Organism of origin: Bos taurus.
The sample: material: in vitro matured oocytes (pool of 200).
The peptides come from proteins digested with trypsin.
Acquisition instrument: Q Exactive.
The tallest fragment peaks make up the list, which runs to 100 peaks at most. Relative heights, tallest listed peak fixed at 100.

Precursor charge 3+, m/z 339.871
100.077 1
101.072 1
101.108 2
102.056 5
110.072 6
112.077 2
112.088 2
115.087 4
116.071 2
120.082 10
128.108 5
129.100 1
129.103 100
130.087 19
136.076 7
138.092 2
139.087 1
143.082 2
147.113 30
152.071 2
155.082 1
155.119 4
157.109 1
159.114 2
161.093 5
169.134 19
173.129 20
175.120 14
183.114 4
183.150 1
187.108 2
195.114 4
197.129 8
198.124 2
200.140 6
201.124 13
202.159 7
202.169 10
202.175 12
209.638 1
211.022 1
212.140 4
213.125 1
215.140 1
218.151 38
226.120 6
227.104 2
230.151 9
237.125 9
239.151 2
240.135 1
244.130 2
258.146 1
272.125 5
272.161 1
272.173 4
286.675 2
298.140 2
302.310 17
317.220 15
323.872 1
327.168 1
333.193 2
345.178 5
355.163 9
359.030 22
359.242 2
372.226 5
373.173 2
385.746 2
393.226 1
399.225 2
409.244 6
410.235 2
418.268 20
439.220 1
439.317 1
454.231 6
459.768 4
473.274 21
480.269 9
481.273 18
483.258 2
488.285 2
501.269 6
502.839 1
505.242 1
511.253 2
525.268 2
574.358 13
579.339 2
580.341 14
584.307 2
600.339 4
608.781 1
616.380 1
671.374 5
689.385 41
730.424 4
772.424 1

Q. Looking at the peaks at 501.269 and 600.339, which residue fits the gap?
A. The residue mass of valine (V) is 99.068, which matches the gap of 99.070.

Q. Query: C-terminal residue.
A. K, that is, lysine.

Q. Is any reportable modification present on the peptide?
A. No reportable modification.

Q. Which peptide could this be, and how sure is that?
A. VTKDGVTVAK
Match probability: 99%
Lower-ranked matches: none close

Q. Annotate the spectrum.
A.
| m/z | ion |
|---|---|
| 129.103 | y1-H2O |
| 689.385 | y7 |
| 218.151 | y2 |
| 147.113 | y1 |
| 473.274 | a5 |
| 418.268 | y4 |
| 173.129 | a2 |
| 130.087 | y1-NH3 |
| 317.220 | y3 |
| 201.124 | b2 |
| 574.358 | y6 |
| 501.269 | b5 |
| 409.244 | y8++ |
| 200.140 | y2-H2O |
| 272.125 | internal DGV |
| 345.178 | internal TKD |
| 671.374 | y7-H2O |
| 183.114 | b2-H2O |
| 459.768 | y9++ |
| 600.339 | b6 |
| 373.173 | internal DGVT |
| 159.114 | y3++ |
| 101.108 | imm K |
| 483.258 | b5-H2O |
| 272.161 | internal TVA |
| 240.135 | internal GVT-H2O |
| 327.168 | internal TKD-H2O |
| 258.146 | internal GVT |
| 209.638 | y4++ |

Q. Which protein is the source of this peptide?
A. 60 kDa heat shock protein, mitochondrial (HSPD1, P31081), residues 73 to 82.